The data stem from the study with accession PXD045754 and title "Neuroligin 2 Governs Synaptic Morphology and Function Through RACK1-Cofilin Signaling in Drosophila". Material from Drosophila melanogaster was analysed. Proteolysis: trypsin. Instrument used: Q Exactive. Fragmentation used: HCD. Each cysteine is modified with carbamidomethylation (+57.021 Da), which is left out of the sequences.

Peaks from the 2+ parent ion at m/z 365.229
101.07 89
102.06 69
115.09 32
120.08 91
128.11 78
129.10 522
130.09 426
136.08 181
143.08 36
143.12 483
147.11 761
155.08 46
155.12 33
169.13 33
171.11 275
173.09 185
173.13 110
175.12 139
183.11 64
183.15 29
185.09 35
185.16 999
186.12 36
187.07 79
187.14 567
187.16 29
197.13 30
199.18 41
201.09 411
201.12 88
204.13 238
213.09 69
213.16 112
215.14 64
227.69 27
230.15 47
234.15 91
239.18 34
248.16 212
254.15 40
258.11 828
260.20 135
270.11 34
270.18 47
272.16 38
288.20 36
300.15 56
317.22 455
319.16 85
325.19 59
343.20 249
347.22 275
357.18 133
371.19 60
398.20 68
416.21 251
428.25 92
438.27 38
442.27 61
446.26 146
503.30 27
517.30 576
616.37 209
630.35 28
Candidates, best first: {"LVAEGIK": "99%"}
Mods: none
Molecular formula: C33H60N8O10
Monoisotopic mass: 728.4432 Da
Backbone bonds with an ion: 6 of 6
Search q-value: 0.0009
Stretches of unproven order: none
Fragment annotation:
185.16: a2
258.11: int AEG
147.11: y1
517.30: y5
129.10: y1-H2O
317.22: y3
130.09: y1-NH3
616.37: y6
446.26: y4
260.20: y2
357.18: int VAEG
213.16: b2
428.25: y4-H2O
102.06: imm(E)
371.19: int AEGI
300.15: int VAE